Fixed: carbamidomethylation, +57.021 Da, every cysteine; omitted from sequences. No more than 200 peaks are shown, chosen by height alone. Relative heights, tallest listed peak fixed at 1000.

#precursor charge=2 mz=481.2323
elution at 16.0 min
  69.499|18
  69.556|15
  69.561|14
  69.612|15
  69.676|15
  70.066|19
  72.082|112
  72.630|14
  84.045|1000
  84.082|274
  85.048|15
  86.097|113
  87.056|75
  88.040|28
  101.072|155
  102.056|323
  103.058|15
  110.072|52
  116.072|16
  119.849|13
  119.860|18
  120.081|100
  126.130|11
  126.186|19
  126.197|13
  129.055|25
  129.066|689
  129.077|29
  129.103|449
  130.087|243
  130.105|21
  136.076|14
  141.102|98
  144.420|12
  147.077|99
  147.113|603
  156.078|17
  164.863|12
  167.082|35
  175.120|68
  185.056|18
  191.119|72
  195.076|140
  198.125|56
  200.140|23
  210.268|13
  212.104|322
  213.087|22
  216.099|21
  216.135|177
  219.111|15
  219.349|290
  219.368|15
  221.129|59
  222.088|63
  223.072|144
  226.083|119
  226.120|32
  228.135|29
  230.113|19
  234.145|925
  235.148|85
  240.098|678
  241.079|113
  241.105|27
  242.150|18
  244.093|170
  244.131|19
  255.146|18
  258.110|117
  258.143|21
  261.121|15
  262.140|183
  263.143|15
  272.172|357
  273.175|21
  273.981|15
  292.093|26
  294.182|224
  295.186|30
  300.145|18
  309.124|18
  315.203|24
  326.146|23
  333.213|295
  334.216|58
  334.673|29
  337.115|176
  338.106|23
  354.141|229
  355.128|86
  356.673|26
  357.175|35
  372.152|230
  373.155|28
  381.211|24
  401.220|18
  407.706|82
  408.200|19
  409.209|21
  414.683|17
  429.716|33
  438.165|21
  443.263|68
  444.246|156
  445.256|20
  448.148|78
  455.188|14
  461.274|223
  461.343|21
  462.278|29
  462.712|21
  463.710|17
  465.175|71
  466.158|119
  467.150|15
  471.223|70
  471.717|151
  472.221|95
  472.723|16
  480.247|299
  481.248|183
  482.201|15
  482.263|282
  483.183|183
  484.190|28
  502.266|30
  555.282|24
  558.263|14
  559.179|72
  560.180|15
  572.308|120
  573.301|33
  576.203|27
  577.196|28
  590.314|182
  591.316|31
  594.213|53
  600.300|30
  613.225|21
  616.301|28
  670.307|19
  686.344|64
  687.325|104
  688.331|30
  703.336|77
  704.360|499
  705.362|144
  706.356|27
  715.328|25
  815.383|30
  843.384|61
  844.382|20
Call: EQNEQVSK, 99%
Formula: C38H64N12O17
Calculated monoisotopic mass: 960.4512 Da
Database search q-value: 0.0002
Species: Drosophila melanogaster
Observed mass: 960.450 Da
Order taken from the database: E1-Q2
Marked peaks: 72.082 imm(V), 84.045 imm(E-H2O), 84.082 imm(K-NH3), 85.048 imm(E-H2O) iso1, 87.056 imm(N), 101.072 imm(Q), 102.056 a1, 103.058 a1 iso1, 129.103 y1-H2O, 130.087 y1-NH3, 130.105 y1-H2O iso1, 147.113 y1, 200.140 internal QV-CO, 216.099 internal NE-CO, 216.135 y2-H2O, 226.083 internal NE-H2O, 228.135 internal QV, 230.113 a2, 234.145 y2, 235.148 y2 iso1, 240.098 b2-H2O, 241.079 b2-NH3, 244.093 internal NE, 258.110 b2, 315.203 y3-H2O, 333.213 y3, 334.216 y3 iso1, 354.141 b3-H2O, 355.128 b3-NH3, 357.175 internal EQV, 372.152 b3, 373.155 b3 iso1, 407.706 y7-H2O++, 408.200 y7-NH3++, 443.263 y4-H2O, 444.246 y4-NH3, 461.274 y4, 462.278 y4 iso1, 471.223 internal NEQV, 483.183 b4-H2O, 484.190 b4-H2O iso1, 572.308 y5-H2O, 590.314 y5, 591.316 y5 iso1, 686.344 y6-H2O, 687.325 y6-NH3, 688.331 y6-NH3 iso1, 704.360 y6, 705.362 y6 iso1, 815.383 y7-NH3

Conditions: Biological source: Drosophila melanogaster. Experimental condition: material: flight muscle. Peptides were produced with trypsin as the protease. Fragmentation: HCD; instrument: Q Exactive HF.